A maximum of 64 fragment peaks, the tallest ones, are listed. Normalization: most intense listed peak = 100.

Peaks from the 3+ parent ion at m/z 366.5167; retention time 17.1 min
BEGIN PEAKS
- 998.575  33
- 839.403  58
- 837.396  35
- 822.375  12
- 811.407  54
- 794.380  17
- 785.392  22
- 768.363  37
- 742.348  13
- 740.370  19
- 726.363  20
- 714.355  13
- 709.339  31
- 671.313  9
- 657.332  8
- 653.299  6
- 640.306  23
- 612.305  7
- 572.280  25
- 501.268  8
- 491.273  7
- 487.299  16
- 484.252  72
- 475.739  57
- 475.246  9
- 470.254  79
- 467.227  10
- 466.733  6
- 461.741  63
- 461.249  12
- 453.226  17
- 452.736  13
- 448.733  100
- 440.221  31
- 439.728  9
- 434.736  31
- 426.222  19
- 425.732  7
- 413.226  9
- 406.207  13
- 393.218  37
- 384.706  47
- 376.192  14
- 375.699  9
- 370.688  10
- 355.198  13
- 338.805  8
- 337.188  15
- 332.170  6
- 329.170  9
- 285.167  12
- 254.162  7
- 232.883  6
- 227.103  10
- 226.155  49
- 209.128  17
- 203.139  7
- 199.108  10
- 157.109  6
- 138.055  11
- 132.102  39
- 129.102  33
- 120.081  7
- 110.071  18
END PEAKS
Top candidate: RQATDHQEL
ID confidence: 0.90
Modifications: none
Explained intensity: 11%
Cleavages seen: 5 of 8
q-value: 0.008
Protein match: Mitotic interactor and substrate of PLK1 (MISP, Q8IVT2)
Measured neutral mass: 1096.528 Da
Residues whose order the peaks leave open: R1-Q2, A3-D5
Peak annotations:
132.102: y1
285.167: b2
572.280: b5
709.339: b6
837.396: b7
110.071: Imm-H

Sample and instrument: Biological source: Homo sapiens. Data were acquired on peptides that had not been treated with a protease. MS/MS acquired on Orbitrap Ascend.